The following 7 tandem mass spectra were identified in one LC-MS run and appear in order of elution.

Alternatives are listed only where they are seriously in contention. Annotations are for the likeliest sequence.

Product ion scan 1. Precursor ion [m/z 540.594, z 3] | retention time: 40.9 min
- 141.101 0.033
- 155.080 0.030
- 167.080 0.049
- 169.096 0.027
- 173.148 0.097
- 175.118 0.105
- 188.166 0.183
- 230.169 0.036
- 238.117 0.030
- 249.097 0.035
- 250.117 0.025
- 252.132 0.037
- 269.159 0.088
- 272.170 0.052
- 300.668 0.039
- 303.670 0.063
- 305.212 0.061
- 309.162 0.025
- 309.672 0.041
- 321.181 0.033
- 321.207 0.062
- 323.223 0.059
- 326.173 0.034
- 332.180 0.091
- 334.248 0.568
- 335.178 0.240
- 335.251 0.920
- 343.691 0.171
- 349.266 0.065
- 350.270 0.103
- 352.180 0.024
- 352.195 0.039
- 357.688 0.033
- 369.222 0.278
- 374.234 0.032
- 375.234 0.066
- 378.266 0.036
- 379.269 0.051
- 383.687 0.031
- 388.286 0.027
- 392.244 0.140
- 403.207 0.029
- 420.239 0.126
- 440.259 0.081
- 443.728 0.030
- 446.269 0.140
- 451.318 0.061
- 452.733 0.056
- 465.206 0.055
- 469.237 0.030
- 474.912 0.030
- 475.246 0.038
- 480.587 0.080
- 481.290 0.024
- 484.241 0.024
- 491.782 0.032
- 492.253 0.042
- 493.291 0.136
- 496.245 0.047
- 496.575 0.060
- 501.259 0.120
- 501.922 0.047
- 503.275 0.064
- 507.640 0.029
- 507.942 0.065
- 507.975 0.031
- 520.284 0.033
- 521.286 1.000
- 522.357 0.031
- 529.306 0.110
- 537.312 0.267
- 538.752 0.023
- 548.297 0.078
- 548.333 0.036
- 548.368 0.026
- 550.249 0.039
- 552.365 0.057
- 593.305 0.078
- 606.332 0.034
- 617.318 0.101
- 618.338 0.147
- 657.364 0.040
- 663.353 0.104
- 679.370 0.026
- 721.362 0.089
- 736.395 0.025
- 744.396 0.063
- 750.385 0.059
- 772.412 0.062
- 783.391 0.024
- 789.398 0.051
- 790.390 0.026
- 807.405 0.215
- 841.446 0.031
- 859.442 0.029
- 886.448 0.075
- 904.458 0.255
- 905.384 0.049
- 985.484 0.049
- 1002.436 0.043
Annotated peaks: internal PA-CO (141.101); internal PG (155.080); internal PA (169.096); y1 (175.118); internal PPG (252.132); y5++ (269.159); y2 (272.170); y6-H3PO4++ (303.670); tag ion (305.212); y7-H3PO4++ (332.180); y3-NH3 (352.195); y3 (369.222); b1 (392.244); y4 (440.259); y10-H3PO4++ (452.733); a2 (493.291); y11-H3PO4++ (501.259); b2-H2O (503.275); y5-NH3 (520.284); b2 (521.286); y5 (537.312); y11++ (550.249); y6-H3PO4 (606.332); b3 (618.338); y7-H3PO4 (663.353); y8-H3PO4 (750.385); b5 (772.412); y9-H3PO4 (807.405); b6 (859.442); y10-H3PO4 (904.458); y9 (905.384); b8-H3PO4 (985.484); y10 (1002.436)
Peptide call: (+304.21)-SEPPGSGS(+79.97)PAPPR [0.99]
PTMs: a TMTpro tag on the N-terminus and phosphorylation on S8
Measured neutral mass: 1618.760 Da
Order not fixed by the main ion series: G7-S8

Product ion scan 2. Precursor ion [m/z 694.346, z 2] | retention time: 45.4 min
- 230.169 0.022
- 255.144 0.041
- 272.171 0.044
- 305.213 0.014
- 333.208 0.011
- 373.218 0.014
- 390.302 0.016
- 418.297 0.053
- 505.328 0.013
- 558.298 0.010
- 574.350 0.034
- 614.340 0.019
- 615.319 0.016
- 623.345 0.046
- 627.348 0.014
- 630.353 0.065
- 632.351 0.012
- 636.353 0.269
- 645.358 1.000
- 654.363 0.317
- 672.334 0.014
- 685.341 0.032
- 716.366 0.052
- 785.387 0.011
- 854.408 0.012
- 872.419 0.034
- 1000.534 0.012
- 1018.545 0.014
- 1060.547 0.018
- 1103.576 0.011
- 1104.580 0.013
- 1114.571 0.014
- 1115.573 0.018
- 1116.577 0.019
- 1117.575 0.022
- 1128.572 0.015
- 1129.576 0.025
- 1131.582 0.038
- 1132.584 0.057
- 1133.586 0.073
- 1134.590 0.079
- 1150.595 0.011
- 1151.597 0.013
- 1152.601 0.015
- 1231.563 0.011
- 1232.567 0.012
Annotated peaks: y2-NH3 (255.144); y2 (272.171); tag ion (305.213); y3 (373.218); a1 (390.302); b1 (418.297); b2 (505.328); y5 (558.298); b3-H3PO4 (574.350); y6 (615.319); parent-H3PO4++ (645.358); parent-H2O++ (685.341); y7 (716.366); y8-H3PO4 (785.387); y9-H3PO4 (872.419); b8-H3PO4 (1018.545)
Peptide call: (+304.21)-LSS(+79.97)TGGQTPR [0.98]
PTMs: a TMTpro tag on the N-terminus and phosphorylation on S3
Measured neutral mass: 1386.677 Da
Order not fixed by the main ion series: G6-Q7, P9-R10

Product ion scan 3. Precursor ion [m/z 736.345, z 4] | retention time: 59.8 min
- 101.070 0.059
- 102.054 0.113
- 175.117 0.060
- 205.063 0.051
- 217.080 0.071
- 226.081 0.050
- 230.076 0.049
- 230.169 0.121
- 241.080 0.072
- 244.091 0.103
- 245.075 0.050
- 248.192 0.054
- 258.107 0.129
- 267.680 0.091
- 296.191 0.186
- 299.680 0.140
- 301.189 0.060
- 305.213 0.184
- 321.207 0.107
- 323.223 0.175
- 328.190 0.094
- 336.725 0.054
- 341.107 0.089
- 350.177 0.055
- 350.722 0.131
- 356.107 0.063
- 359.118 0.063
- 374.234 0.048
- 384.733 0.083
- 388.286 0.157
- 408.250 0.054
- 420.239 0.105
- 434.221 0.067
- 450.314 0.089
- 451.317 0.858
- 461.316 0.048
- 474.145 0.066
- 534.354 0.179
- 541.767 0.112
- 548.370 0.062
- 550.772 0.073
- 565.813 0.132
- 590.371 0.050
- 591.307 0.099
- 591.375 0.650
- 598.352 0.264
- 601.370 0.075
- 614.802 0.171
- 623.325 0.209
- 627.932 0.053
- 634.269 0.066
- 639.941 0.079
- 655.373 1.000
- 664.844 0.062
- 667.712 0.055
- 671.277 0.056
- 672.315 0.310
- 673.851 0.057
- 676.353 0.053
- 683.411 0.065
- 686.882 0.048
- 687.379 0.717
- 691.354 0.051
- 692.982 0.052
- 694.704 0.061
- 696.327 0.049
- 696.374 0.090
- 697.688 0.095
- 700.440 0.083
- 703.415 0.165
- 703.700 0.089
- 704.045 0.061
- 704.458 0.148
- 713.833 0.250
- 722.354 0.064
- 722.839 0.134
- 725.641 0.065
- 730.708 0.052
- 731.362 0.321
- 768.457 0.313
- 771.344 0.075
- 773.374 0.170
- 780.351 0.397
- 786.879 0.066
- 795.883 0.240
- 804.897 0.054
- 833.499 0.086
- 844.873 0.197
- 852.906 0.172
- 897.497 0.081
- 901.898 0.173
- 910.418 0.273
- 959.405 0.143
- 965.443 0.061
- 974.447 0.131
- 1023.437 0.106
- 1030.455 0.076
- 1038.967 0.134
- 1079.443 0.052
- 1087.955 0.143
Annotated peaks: Q immonium (101.070); E immonium (102.054); internal GM(+15.99) (205.063); internal DT (217.080); internal ND (230.076); internal QD (244.091); internal DE (245.075); internal QE (258.107); y2-CH4SO++ (267.680); y3-CH4SO++ (296.191); y2++ (299.680); b3-H3PO4++ (301.189); tag ion (305.213); y3++ (328.190); internal DEN-H2O (341.107); b3++ (350.177); b4-H3PO4++ (350.722); internal DEN (359.118); y4++ (384.733); b5-H2O++ (434.221); y1 (451.317); b1 (461.316); internal DEND (474.145); y2-CH4SO (534.354); b7-H2O++ (541.767); b7++ (550.772); b8-H3PO4++ (565.813); y3-CH4SO (591.375); y2 (598.352); b3-H3PO4 (601.370); b8++ (614.802); b9-H3PO4++ (623.325); y3 (655.373); b9++ (672.315); b10-H3PO4++ (673.851); b4-H3PO4 (700.440); y4-CH4SO (704.458); b10-H2O++ (713.833); b10++ (722.839); b11-H3PO4++ (731.362); y4 (768.457); b11-H2O++ (771.344); b11++ (780.351); b12-H3PO4++ (795.883); y5-CH4SO (833.499); b12++ (844.873); b13-H3PO4++ (852.906); y5 (897.497); b13++ (901.898); b14-H3PO4++ (910.418); b14++ (959.405); b15-H3PO4++ (974.447); b15++ (1023.437); b16-H3PO4++ (1038.967); b16-NH3++ (1079.443); b16++ (1087.955)
Peptide call: (+304.21)-RAS(+79.97)VSTNQDTDENDQELGM(+15.99)K(+304.21) [0.98]
PTMs: a TMTpro tag on the N-terminus, phosphorylation on S3, oxidation on M19 and a TMTpro tag on K20
Measured neutral mass: 2941.351 Da
Order not fixed by the main ion series: A2-S3, V4-N7

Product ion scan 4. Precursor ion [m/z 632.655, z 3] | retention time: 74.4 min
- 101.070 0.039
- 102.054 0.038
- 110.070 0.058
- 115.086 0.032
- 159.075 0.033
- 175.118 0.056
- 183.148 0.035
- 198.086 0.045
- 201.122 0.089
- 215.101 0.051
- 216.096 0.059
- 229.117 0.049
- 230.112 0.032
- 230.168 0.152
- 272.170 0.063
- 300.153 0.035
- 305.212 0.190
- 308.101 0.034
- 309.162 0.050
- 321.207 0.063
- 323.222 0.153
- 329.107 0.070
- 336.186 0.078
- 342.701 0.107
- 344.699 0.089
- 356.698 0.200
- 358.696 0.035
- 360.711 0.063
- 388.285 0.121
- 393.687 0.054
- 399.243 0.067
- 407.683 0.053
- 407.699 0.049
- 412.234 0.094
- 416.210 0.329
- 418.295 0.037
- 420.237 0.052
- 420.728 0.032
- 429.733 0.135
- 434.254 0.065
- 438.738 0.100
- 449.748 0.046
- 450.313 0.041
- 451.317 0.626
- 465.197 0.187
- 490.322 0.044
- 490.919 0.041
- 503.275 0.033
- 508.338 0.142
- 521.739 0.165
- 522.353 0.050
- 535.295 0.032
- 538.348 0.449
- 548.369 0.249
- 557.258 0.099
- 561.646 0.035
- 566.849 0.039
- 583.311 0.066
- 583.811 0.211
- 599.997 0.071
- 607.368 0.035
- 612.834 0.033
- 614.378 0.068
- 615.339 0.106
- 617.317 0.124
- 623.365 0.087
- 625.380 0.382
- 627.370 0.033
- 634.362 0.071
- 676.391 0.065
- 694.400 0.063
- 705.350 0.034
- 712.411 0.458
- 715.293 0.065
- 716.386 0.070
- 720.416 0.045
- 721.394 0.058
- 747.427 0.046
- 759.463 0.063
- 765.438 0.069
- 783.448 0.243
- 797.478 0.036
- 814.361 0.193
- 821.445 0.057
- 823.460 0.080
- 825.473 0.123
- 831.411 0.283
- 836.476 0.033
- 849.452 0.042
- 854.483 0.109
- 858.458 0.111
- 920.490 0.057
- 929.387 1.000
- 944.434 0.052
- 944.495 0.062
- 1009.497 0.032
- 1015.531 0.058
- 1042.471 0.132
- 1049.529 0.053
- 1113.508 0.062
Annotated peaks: E immonium (102.054); internal AS (159.075); internal DI-CO (201.122); internal VD (215.101); internal DI (229.117); internal AAS (230.112); internal DIA (300.153); tag ion (305.212); b1 (434.254); y1 (451.317); b2-H3PO4 (503.275); y2 (538.348); parent-H3PO4+++ (599.997); y3-H2O (607.368); b3-H3PO4 (617.317); y3 (625.380); y4-H2O (694.400); y4 (712.411); b3 (715.293); b4-H3PO4 (716.386); y5-H2O (765.438); y5 (783.448); b4 (814.361); b5-H3PO4 (831.411); y6-H2O (836.476); y6 (854.483); b5 (929.387); b6-H3PO4 (944.495); b7-H3PO4 (1015.531); b6 (1042.471); b7 (1113.508)
Peptide call: (+304.21)-ES(+79.97)NVDIAASSSK(+304.21) [0.99]
PTMs: a TMTpro tag on the N-terminus, phosphorylation on S2 and a TMTpro tag on K12
Measured neutral mass: 1894.943 Da
Order not fixed by the main ion series: S2-N3

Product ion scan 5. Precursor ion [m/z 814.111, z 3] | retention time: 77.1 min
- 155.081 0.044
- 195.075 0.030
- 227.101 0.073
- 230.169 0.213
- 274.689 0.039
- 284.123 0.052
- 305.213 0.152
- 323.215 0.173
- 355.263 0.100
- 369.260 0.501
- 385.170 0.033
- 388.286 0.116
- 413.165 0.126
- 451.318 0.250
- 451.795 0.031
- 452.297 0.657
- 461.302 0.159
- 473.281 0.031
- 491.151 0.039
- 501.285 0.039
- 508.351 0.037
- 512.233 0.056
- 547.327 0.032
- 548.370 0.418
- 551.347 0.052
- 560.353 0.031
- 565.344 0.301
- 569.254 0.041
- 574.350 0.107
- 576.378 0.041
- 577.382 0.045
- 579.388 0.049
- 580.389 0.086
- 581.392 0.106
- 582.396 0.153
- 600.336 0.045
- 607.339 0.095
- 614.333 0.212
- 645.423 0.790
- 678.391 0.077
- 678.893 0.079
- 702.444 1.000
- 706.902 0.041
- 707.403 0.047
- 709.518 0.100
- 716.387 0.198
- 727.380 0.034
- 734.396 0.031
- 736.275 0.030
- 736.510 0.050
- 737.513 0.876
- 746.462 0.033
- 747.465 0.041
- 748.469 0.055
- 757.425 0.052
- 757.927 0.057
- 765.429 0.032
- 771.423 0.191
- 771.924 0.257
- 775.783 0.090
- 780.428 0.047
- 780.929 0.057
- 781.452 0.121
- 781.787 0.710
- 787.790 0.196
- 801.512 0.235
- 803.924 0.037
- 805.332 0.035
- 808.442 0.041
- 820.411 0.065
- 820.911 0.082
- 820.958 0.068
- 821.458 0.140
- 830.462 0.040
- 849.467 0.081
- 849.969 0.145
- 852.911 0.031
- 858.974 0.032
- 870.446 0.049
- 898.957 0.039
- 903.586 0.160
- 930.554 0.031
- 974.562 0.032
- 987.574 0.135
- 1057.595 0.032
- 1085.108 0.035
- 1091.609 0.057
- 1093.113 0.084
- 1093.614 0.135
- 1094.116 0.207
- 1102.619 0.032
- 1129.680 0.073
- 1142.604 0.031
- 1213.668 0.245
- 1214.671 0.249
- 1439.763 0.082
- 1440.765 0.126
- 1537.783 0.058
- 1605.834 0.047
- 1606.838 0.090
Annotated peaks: internal GP (155.081); internal PE (227.101); y2++ (274.689); internal PEG (284.123); tag ion (305.213); y3++ (323.215); b1++ (369.260); internal EPEG (413.165); y1 (451.318); b3-H3PO4++ (452.297); internal PS(+79.97)PE (491.151); b3++ (501.285); internal PEGEV (512.233); y2 (548.370); b5-H3PO4++ (565.344); internal PEGEVG (569.254); y9++ (607.339); b5++ (614.333); y3 (645.423); b7-H3PO4++ (678.391); b7-H3PO4++ isotope (678.893); y4 (702.444); b8-H3PO4++ (706.902); b8-H3PO4++ isotope (707.403); a1 (709.518); b7++ (727.380); b1 (737.513); b9-H3PO4++ (771.423); b9-H3PO4++ isotope (771.924); parent-H3PO4+++ (781.452); y5 (801.512); parent-NH3+++ (808.442); b9++ (820.411); b9++ isotope (820.911); b10-H3PO4++ (820.958); b11-H3PO4++ (849.467); b11-H3PO4++ isotope (849.969); b3-H3PO4 (903.586); y6 (930.554); y7 (987.574); b5-H3PO4 (1129.680); y9 (1213.668); y9 isotope (1214.671); y11 (1439.763); y11 isotope (1440.765); y13-H3PO4 (1605.834); y13-H3PO4 isotope (1606.838)
Peptide call: (+304.21)-K(+304.21)PS(+79.97)PEPEGEVGPPK(+304.21) [0.99]
PTMs: a TMTpro tag on the N-terminus, a TMTpro tag on K1, phosphorylation on S3 and a TMTpro tag on K14
Measured neutral mass: 2439.311 Da
Order not fixed by the main ion series: P2-S3, P4-E5, P6-E7

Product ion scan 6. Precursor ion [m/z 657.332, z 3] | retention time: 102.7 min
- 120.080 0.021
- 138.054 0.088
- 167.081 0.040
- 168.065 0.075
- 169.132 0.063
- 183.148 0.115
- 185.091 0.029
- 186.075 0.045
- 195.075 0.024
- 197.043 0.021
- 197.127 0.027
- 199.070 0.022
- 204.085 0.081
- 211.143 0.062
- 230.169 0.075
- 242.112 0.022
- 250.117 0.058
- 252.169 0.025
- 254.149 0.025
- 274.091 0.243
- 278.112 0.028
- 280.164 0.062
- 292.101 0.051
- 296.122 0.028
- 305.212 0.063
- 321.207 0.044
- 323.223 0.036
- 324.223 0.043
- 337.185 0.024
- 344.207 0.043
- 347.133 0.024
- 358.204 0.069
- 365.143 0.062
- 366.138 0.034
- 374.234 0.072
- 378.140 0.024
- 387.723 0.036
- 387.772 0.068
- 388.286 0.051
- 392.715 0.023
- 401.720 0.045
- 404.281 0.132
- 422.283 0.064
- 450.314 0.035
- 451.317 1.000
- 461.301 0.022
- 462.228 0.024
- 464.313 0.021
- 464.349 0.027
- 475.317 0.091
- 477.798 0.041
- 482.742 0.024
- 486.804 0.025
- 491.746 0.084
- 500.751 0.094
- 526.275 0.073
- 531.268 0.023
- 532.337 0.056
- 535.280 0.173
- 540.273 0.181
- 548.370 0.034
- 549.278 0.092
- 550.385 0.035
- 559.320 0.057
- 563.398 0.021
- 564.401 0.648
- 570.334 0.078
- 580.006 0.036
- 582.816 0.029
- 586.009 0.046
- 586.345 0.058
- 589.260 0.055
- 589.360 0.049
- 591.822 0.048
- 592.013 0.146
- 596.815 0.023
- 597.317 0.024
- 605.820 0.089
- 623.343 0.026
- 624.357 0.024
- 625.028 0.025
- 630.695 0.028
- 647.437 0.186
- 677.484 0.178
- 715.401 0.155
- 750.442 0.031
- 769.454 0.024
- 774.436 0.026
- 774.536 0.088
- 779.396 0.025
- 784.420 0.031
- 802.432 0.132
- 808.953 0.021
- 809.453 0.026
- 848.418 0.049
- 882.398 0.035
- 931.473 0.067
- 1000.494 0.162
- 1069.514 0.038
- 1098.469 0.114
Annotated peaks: tag ion (305.212); internal S(+79.97)PL (378.140); y4++ (387.772); b1 (404.281); y5-H3PO4++ (422.283); y1 (451.317); b2 (475.317); y6-H3PO4++ (486.804); b3 (532.337); y2 (564.401); b4 (589.360); y3 (677.484); b6-H3PO4 (715.401); y4 (774.536); b7-H3PO4 (802.432); b7-H2O (882.398); b8-H3PO4 (931.473); b9-H3PO4 (1098.469)
Peptide call: (+304.21)-VAGGS(+79.97)GSES(+79.97)PLLK(+304.21) [0.95]
PTMs: a TMTpro tag on the N-terminus, phosphorylation on S5, phosphorylation on S9 and a TMTpro tag on K13
Measured neutral mass: 1968.974 Da
Order not fixed by the main ion series: S5-S9

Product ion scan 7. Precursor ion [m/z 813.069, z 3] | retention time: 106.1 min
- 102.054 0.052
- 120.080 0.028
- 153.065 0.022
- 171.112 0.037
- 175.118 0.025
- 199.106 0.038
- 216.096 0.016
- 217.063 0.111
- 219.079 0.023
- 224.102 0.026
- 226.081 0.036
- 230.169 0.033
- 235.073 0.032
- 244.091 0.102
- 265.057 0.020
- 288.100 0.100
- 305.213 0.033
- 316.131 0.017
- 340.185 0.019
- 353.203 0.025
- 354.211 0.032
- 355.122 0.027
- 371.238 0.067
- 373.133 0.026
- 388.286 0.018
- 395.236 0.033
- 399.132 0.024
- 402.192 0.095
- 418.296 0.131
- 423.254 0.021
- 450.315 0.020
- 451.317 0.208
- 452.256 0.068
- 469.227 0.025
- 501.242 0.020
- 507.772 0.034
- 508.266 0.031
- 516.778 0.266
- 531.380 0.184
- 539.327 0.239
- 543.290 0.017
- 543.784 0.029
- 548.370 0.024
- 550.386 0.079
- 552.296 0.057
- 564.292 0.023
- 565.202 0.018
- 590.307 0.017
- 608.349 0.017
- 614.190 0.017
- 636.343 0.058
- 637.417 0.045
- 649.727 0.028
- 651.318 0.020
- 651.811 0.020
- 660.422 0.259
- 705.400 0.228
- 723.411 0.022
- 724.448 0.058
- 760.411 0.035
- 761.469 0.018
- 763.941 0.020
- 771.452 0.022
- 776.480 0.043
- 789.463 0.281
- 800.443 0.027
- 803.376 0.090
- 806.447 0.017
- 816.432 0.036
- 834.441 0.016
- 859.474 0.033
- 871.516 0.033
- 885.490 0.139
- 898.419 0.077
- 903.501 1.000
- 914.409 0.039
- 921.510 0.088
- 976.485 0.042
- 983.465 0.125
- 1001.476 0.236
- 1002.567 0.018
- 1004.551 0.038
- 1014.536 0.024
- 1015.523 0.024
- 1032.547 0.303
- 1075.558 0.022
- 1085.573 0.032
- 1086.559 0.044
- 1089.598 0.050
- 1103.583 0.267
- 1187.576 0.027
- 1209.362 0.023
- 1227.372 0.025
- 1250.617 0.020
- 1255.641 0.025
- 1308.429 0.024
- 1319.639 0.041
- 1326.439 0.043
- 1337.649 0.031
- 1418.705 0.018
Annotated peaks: E immonium (102.054); internal PT-CO (171.112); y1 (175.118); internal PT (199.106); internal EN-CO (216.096); internal M(+15.99)S-H2O (217.063); internal AM(+15.99) (219.079); internal EN-H2O (226.081); internal M(+15.99)S (235.073); internal EN (244.091); internal PS(+79.97) (265.057); tag ion (305.213); y7-H3PO4++ (353.203); y3-NH3 (354.211); internal EEN-H2O (355.122); y3 (371.238); internal EEN (373.133); y7++ (402.192); b1 (418.296); y9-H3PO4++ (452.256); y9++ (501.242); b2 (531.380); y5 (539.327); y6-H3PO4 (608.349); b3 (660.422); y7-H3PO4 (705.400); a4 (761.469); b4-H2O (771.452); b4 (789.463); y7 (803.376); y8-H3PO4 (806.447); b5-H2O (885.490); b5 (903.501); y9-H2O (983.465); y9 (1001.476); y10-H3PO4 (1002.567); a6 (1004.551); b6-H2O (1014.536); b6-NH3 (1015.523); b6 (1032.547); b7-H2O (1085.573); b7-NH3 (1086.559); y11-H3PO4 (1089.598); b7 (1103.583); y11 (1187.576); b8 (1250.617); b9-H2O (1319.639); b9 (1337.649); b10-H2O (1418.705)
Peptide call: (+304.21)-LLEENEAM(+15.99)SVPTPS(+79.97)PAPVR [0.99]
PTMs: a TMTpro tag on the N-terminus, oxidation on M8 and phosphorylation on S14
Measured neutral mass: 2436.185 Da
Order not fixed by the main ion series: P11-T12, P13-S14, P15-A16, P17-V18

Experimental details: The sample: fraction: 5. The digest was prepared with trypsin. Fragmentation was carried out by HCD.